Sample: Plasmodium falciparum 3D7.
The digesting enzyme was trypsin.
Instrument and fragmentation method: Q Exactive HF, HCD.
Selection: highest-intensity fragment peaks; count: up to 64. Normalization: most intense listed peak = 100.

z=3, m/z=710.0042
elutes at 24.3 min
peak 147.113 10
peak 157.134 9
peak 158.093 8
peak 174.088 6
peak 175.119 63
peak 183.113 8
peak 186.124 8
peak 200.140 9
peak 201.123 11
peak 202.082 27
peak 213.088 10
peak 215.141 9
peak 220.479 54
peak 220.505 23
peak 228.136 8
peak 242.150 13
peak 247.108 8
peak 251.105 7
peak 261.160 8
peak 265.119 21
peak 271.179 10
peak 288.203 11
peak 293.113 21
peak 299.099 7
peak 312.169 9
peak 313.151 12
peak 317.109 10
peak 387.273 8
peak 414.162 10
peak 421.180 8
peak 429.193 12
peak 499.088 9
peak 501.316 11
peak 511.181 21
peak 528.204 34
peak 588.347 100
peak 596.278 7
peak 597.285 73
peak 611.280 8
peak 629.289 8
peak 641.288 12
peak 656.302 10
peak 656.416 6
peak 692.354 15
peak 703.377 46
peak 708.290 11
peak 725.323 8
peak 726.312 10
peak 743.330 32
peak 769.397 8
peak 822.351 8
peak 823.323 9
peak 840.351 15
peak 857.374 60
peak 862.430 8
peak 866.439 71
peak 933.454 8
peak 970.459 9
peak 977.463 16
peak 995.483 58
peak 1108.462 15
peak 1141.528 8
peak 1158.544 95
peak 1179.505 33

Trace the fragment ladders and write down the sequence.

Taking the precursor at m/z 710.0042 with its charge of 3+, we get a neutral mass of 2126.991 Da.

The y ions, taken from the C-terminus, build up from water plus a proton (19.018):
y1 175.119: +156.101 = R
y2 288.203: +113.084 = L/I
y3 387.273: +99.070 = V
y4 501.316: +114.043 = N
y5 588.347: +87.031 = S
y6 703.377: +115.030 = D
y7 866.439: +163.062 = Y
y8 995.483: +129.044 = E
y9 1158.544: +163.061 = Y
From the last y ion to the whole peptide (MH+): 969.45 = unidentified residues

b ladder, starting at 1.007 for a proton, read from the N-terminus:
b2 202.082: +201.075 = possibly N + S
b(n) 629.289: +427.207 = unidentified residues
b(n) 743.330: +114.041 = N
b(n) 857.374: +114.044 = N
b(n) 970.459: +113.085 = L/I

Together the steps give (201.075 Da)(427.207 Da)NNLYEYDSNVLR, with each open stretch written as its mass. L is written for L/I.

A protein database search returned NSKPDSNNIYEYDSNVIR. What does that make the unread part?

201.075 Da is NS, whose residues add up to 201.075.
427.207 Da is KPDS, whose residues add up to 427.207.
Calculated mass 2126.987 Da; observed 2126.991 Da.

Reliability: 99%
Assignments:
y5	588.347
y9	1158.544
y7	866.439
y1	175.119
b8	857.374
y8	995.483
y6	703.377
int(PDSNN)	528.204
b7	743.330
b2	202.082
int(YE-CO)	265.119
int(YE)	293.113
b8-NH3	840.351
b3-NH3	313.151
int(PDSNNI)	641.288
b8^2+	429.193
y2	288.203
y4	501.316
b7-NH3	726.312
int(PD)	213.088
int(PDSN)	414.162
y2-NH3	271.179
int(DSN)	317.109
int(NI-CO)	200.140
b9	970.459
b3-H2O	312.169
y9-NH3	1141.528
int(NI)	228.136
b7-H2O	725.323
b6	629.289
y1-NH3	158.093
y3	387.273
b6-H2O	611.280
int(DSN-H2O)	299.099
a2	174.088